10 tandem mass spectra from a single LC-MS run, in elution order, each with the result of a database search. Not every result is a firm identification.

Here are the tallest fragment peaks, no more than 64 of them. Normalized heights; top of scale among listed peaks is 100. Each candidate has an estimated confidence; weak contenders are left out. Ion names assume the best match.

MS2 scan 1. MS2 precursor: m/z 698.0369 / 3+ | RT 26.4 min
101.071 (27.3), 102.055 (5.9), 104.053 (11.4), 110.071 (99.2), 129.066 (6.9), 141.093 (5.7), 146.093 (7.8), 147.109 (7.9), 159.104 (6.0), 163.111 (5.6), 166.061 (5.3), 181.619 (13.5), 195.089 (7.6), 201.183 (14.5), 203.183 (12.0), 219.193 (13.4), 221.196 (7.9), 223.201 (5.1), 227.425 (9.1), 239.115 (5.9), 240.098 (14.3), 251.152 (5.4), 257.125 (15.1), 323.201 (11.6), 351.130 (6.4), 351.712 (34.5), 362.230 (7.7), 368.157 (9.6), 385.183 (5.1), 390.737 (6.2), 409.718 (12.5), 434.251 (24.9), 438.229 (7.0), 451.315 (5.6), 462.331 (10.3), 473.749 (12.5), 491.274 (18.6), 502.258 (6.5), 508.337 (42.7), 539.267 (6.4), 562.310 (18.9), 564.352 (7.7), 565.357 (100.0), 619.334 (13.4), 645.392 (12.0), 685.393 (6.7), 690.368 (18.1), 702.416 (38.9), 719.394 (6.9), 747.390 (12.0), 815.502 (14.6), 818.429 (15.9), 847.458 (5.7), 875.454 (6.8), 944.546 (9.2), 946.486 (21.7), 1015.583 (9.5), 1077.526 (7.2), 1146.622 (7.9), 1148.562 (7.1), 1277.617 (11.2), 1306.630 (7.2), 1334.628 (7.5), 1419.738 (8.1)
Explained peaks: y1+ = 451.32, y2+ = 508.34, y3+ = 702.42, y3++ = 351.71, y4+ = 815.50, y5+ = 944.55, y6+ = 1015.58, y7+ = 1146.62, b1+ = 434.25, b2+ = 562.31, b3+ = 690.37, b4+ = 818.43, b5+ = 946.49, b6+ = 1077.53, b7+ = 1148.56, b8+ = 1277.62, y3-NH3+ = 685.39, int. QQ = 257.13, int. QQQ = 385.18, imm. Q = 101.07, imm. E = 102.06, imm. M = 104.05, imm. H = 110.07
Shortlist:
- (+304.21)-EQQQQMAELH(+57.02)GK(+304.21), favoured
Observed mass: 2091.089 Da

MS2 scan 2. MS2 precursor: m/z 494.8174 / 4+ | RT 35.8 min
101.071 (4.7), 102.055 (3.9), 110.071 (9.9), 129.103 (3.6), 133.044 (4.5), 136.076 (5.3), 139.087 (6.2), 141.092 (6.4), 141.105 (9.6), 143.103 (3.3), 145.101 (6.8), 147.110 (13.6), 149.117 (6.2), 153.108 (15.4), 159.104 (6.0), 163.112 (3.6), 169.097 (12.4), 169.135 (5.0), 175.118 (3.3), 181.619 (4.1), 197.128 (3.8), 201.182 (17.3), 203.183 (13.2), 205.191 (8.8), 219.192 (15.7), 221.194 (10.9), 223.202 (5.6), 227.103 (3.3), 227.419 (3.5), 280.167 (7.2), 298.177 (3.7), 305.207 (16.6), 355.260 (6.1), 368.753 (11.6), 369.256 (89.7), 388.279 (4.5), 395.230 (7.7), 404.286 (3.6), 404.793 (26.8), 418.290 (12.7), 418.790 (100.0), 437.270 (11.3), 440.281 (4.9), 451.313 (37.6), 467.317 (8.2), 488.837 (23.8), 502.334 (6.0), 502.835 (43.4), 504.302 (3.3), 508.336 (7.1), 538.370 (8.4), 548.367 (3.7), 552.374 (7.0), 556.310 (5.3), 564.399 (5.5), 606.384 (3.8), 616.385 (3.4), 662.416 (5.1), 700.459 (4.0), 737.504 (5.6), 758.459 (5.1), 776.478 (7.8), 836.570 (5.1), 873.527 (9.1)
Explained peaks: y1+ = 451.31, y2+ = 564.40, y4+ = 776.48, y5+ = 873.53, y5++ = 437.27, b1+ = 737.50, b1++ = 369.26, b2+ = 836.57, b2++ = 418.79, b3++ = 467.32, b4++ = 502.84, b5++ = 552.37, y4-H2O+ = 758.46, int. PA = 169.10, int. VP = 197.13, imm. E = 102.06, cleaved tag = 305.21
Shortlist:
- (+304.21)-K(+304.21)VPAVPET(-18.01)LK(+304.21), favoured
- (+304.21)-K(+304.21)VPAVPE(-18.01)TLK(+304.21), outside chance
These differ only in where the modification sits.
Observed mass: 1975.240 Da

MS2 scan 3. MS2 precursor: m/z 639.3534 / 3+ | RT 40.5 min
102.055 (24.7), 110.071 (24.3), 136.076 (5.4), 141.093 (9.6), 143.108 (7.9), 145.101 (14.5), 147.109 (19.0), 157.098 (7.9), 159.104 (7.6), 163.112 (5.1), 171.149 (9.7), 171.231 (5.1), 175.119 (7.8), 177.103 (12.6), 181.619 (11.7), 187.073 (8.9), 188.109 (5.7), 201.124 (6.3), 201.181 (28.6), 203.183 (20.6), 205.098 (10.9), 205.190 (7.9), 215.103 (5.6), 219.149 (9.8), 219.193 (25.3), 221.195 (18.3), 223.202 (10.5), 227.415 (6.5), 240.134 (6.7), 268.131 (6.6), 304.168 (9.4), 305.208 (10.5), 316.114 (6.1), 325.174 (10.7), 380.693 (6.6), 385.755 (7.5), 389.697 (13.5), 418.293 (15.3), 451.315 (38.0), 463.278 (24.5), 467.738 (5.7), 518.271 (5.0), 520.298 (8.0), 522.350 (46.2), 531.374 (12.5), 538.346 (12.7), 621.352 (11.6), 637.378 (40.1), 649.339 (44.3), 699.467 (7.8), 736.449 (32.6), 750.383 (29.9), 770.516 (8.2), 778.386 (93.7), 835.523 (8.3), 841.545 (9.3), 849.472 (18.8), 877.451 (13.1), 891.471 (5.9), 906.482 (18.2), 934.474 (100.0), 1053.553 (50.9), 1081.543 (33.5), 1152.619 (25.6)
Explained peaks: y1+ = 451.32, y2+ = 522.35, y3+ = 637.38, y4+ = 736.45, y5+ = 835.52, y7++ = 520.30, b2+ = 463.28, b3+ = 649.34, b4+ = 778.39, b5+ = 877.45, b6+ = 934.47, b7+ = 1081.54, a3+ = 621.35, a6+ = 906.48, int. VG = 157.10, int. GF-CO = 177.10, int. GF = 205.10, int. VD = 215.10, int. E(+57.02)E = 316.11, imm. E = 102.06, cleaved tag = 305.21
Shortlist:
- (+304.21)-TGE(+57.02)EVGFVVDAK(+304.21), uncertain
Observed mass: 1915.038 Da

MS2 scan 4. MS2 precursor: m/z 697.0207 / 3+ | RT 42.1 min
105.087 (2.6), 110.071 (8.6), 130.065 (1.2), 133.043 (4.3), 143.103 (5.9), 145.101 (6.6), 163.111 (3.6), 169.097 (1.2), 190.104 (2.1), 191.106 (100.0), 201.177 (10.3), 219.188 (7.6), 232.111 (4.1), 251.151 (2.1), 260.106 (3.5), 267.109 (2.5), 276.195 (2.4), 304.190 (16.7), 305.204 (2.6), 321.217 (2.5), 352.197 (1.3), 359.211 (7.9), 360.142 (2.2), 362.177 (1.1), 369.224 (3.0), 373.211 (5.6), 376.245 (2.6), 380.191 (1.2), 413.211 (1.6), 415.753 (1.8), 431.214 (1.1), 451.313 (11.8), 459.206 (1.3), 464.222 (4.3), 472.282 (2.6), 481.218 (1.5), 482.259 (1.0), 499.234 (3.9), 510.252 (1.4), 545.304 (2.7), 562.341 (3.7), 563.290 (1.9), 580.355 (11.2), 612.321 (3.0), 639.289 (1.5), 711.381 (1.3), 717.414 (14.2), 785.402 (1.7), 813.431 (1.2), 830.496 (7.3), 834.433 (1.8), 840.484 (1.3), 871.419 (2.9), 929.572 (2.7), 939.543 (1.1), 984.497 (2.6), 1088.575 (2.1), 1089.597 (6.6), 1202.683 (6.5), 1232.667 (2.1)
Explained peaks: y3+ = 369.22, b1+ = 376.25, b5+ = 834.43, y3-NH3+ = 352.20, imm. C(cam) = 133.04
Shortlist:
- (+304.21)-AWSGQPATC(+57.02)VDLEPPR with an M+1 precursor, uncertain
Observed mass: 2088.040 Da (M+1 peak)

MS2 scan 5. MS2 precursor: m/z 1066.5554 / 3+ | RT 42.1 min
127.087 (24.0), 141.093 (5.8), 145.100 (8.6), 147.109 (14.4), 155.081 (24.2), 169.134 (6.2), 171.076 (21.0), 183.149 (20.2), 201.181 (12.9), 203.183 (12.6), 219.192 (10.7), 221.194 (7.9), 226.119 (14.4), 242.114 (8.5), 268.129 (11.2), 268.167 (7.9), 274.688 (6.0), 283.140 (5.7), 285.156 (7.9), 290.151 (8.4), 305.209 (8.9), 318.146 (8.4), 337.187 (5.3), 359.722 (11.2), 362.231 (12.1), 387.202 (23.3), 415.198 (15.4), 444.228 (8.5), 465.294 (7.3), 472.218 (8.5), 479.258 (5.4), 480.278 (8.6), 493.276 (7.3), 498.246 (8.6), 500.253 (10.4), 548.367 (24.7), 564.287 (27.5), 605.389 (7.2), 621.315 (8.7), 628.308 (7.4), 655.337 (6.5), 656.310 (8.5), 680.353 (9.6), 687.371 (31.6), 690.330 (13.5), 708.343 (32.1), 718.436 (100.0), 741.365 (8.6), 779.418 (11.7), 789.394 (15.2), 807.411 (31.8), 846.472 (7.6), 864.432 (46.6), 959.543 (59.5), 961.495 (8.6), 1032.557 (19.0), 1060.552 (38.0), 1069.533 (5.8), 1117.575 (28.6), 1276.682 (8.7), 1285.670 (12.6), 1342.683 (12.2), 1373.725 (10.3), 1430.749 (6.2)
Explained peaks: y2+ = 548.37, y2++ = 274.69, y3+ = 605.39, y4+ = 718.44, y4++ = 359.72, y7+ = 959.54, y7++ = 480.28, y10+ = 1276.68, y11+ = 1373.73, y11++ = 687.37, y12+ = 1430.75, b1+ = 362.23, b3+ = 564.29, b4+ = 621.32, b5+ = 708.34, b6+ = 807.41, b7+ = 864.43, b9+ = 1060.55, b10+ = 1117.58, b12+ = 1285.67, b13+ = 1342.68, b5-H2O+ = 690.33, b6-H2O+ = 789.39, a5+ = 680.35, a6+ = 779.42, a9+ = 1032.56, int. GP-CO = 127.09, int. GP = 155.08, int. P(+15.99)G = 171.08, int. GPA = 226.12, int. P(+15.99)GA = 242.11, int. GPP(+15.99) = 268.13, int. GPI = 268.17, int. GPAG = 283.14, int. P(+15.99)GF = 318.15, int. PP(+15.99)GF = 415.20, int. PVGPAG = 479.26, int. PAGPIG = 493.28, cleaved tag = 305.21
Shortlist:
- (+304.21)-GSDGSVGPVGPAGPIGSAGPP(+15.99)GFP(+15.99)GAP(+15.99)GPK(+304.21), favoured
Observed mass: 3196.644 Da

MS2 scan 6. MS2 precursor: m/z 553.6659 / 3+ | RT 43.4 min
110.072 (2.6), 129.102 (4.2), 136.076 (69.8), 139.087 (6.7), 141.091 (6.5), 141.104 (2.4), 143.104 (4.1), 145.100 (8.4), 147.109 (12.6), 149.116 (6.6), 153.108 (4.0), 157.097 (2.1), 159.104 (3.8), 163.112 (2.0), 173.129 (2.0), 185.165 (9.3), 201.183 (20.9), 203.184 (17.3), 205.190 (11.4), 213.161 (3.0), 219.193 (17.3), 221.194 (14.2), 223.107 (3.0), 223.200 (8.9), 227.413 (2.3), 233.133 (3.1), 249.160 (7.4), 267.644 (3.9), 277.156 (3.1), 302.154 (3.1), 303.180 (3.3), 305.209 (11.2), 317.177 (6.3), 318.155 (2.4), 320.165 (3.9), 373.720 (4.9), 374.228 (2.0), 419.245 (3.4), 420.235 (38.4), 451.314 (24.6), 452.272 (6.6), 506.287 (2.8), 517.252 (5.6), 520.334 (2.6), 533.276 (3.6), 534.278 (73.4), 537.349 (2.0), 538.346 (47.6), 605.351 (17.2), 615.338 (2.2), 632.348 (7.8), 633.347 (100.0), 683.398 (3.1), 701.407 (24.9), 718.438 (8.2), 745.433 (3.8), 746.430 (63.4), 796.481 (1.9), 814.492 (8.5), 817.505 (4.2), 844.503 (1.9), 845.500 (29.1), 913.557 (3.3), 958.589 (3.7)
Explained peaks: y1+ = 451.31, y2+ = 538.35, y3+ = 701.41, y4+ = 814.49, y5+ = 913.56, b1+ = 420.24, b2+ = 534.28, b3+ = 633.35, b4+ = 746.43, b5+ = 845.50, b6+ = 958.59, y2-H2O+ = 520.33, y3-H2O+ = 683.40, y4-H2O+ = 796.48, b2-NH3+ = 517.25, b3-H2O+ = 615.34, a2+ = 506.29, a3+ = 605.35, a4+ = 718.44, a5+ = 817.51, imm. Y = 136.08, cleaved tag = 305.21
Shortlist:
- (+304.21)-N(+0.98)NVLVLYSK(+304.21), probable
- (+304.21)-NN(+0.98)VLVLYSK(+304.21), outside chance
These differ only in where the modification sits.
Molecular formula: C62[13C]14H127N17[15N]2O21 | Calculated mass: 1657.9864 Da | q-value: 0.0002 | Observed mass: 1657.976 Da

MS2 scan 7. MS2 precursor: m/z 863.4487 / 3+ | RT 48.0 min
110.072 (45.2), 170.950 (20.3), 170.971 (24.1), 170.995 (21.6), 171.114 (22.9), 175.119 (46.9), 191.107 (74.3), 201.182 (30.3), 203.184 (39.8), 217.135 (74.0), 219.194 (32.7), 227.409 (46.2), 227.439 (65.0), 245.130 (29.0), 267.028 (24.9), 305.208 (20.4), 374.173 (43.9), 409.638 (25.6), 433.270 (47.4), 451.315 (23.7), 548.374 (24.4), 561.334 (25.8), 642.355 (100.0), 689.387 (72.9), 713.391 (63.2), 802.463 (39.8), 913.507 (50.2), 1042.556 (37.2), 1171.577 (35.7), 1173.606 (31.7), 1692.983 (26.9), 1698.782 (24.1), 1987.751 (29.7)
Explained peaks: y1+ = 175.12, y5+ = 642.36, y6+ = 713.39, y8+ = 913.51, y9+ = 1042.56, y10+ = 1171.58, b1+ = 433.27, b2+ = 561.33, b3+ = 689.39, b4+ = 802.46, b9+ = 1173.61, y16-NH3+ = 1698.78, int. PF-CO = 217.14, int. PF = 245.13, int. PFE = 374.17
Shortlist:
- (+304.21)-QQQLAGN(+0.98)GAPFEESLAPLQER, probable
- (+304.21)-QQQLAGNGAPFEESLAPLQER with an M+1 precursor, outside chance
The extra dalton could be deamidation or an isotope peak.
Molecular formula: C105[13C]7H178N31[15N]O38 | Calculated mass: 2587.3185 Da | Observed mass: 2587.324 Da

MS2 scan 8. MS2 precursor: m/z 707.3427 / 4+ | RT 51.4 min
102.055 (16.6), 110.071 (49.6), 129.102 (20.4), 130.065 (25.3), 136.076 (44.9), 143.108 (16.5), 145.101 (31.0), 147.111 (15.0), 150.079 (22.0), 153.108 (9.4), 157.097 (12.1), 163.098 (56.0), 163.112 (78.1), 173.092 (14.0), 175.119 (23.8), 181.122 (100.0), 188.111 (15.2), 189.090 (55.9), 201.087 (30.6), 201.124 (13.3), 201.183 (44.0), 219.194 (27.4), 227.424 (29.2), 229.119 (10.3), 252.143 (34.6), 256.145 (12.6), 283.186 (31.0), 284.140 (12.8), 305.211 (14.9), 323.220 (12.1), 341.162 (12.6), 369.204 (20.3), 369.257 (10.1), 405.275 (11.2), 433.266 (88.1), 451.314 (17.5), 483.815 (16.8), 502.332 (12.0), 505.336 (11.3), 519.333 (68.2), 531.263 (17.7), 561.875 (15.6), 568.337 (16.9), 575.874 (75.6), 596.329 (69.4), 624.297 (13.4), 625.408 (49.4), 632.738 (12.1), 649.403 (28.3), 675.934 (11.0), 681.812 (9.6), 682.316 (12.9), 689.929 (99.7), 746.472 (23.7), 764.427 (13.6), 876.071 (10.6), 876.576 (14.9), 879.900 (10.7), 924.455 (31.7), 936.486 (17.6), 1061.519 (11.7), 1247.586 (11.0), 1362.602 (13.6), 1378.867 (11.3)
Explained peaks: y1+ = 175.12, y4+ = 502.33, y5+ = 649.40, y6+ = 764.43, y7+ = 924.46, y8+ = 1061.52, y8++ = 531.26, y10+ = 1247.59, y10++ = 624.30, y11+ = 1362.60, y11++ = 681.81, b1+ = 433.27, b2+ = 596.33, b5+ = 936.49, a1+ = 405.28, a2+ = 568.34, int. PWG = 341.16, imm. E = 102.06, imm. H = 110.07, imm. Y = 136.08, cleaved tag = 305.21, y11++ iso1 = 682.32
Shortlist:
- (+304.21)-QYPWGVAEVEN(+0.98)GEHC(+57.02)DFTILR with an M+1 precursor, probable
Molecular formula: C119[13C]7H185N32[15N]O39S | Calculated mass: 2824.3433 Da | Observed mass: 2825.342 Da (M+1 peak)

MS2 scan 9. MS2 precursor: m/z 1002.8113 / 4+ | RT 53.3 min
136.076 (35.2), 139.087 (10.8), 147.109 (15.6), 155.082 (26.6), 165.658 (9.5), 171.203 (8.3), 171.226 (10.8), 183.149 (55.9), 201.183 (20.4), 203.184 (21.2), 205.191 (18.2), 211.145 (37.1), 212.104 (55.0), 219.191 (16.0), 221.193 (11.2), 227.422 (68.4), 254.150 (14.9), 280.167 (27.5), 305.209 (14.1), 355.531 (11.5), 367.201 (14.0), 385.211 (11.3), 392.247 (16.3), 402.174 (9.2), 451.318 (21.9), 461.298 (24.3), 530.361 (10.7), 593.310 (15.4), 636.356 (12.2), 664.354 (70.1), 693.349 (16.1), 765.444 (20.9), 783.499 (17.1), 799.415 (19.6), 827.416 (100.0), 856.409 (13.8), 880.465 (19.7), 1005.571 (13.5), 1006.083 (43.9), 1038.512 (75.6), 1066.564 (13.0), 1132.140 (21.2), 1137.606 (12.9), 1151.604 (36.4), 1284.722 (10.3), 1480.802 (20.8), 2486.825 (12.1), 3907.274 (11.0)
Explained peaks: y1+ = 451.32, y4+ = 765.44, y5+ = 880.47, y7+ = 1066.56, y8+ = 1137.61, y11+ = 1480.80, y13++ = 1005.57, y16++ = 1132.14, b1+ = 392.25, b4+ = 593.31, b5+ = 664.35, b6+ = 827.42, b8+ = 1038.51, b9+ = 1151.60, a5+ = 636.36, int. PG = 155.08, int. IP-CO = 183.15, int. IP = 211.15, int. PN = 212.10, int. PGV = 254.15, int. PK(+304.21) = 530.36, int. PGVPK(+304.21) = 783.50, imm. Y = 136.08, cleaved tag = 305.21
Shortlist:
- (+304.21)-SSGGAYPNIPLSSPLPGVPK(+304.21)PVFASVDGQEK(+304.21), probable
Molecular formula: C161[13C]21H291N44[15N]3O53 | Calculated mass: 4007.2136 Da | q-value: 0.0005 | Observed mass: 4007.216 Da

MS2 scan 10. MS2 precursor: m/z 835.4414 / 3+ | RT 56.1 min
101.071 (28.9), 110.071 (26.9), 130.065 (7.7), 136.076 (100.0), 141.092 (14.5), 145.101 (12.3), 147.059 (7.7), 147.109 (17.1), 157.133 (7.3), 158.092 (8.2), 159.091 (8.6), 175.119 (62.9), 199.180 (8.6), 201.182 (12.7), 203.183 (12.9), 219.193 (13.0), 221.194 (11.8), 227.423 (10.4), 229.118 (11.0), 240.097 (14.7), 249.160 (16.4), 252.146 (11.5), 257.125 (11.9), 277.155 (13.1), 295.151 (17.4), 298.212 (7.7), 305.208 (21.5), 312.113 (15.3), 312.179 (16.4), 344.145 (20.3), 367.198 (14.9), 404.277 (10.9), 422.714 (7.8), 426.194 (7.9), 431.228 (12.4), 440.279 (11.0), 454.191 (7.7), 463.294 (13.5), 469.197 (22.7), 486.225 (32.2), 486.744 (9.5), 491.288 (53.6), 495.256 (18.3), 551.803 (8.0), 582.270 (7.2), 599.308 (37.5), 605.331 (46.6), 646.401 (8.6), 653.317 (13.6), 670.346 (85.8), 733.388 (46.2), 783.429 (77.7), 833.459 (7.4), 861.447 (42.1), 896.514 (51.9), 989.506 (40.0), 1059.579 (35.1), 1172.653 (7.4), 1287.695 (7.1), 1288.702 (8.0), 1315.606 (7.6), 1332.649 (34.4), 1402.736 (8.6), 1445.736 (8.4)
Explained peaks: y1+ = 175.12, y2+ = 312.18, y3+ = 486.23, y4+ = 599.31, y5+ = 670.35, y6+ = 783.43, y7+ = 896.51, y8+ = 1059.58, y9+ = 1172.65, y10+ = 1287.70, y11+ = 1402.74, b1+ = 491.29, b2+ = 605.33, b3+ = 733.39, b4+ = 861.45, b5+ = 989.51, b8+ = 1332.65, b9+ = 1445.74, y1-NH3+ = 158.09, y2-NH3+ = 295.15, y3-NH3+ = 469.20, y5-NH3+ = 653.32, b8-NH3+ = 1315.61, a1+ = 463.29, a4+ = 833.46, int. LD = 229.12, int. LY-CO = 249.16, int. QQ = 257.13, int. LY = 277.16, int. LIA = 298.21, int. C(+71.04)H = 312.11, int. LDD = 344.15, imm. Q = 101.07, imm. H = 110.07, imm. Y = 136.08, imm. W = 159.09, y10+ iso1 = 1288.70
Shortlist:
- (+304.21)-WNQQQLDDLYLIAIC(+71.04)HR, probable
Molecular formula: C105[13C]7H174N31[15N]O31S | Calculated mass: 2503.2949 Da | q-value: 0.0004 | Observed mass: 2503.302 Da

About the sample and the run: The specimen is from Capra hircus. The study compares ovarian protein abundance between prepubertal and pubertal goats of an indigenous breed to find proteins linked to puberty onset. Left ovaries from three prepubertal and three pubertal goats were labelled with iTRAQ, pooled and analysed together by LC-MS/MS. Experimental condition: strain: Anhui white goat; material: ovary; itraq mix: prepubertal and pubertal ovaries. Proteins were subjected to digestion with trypsin. Which instrument? Q Exactive HF.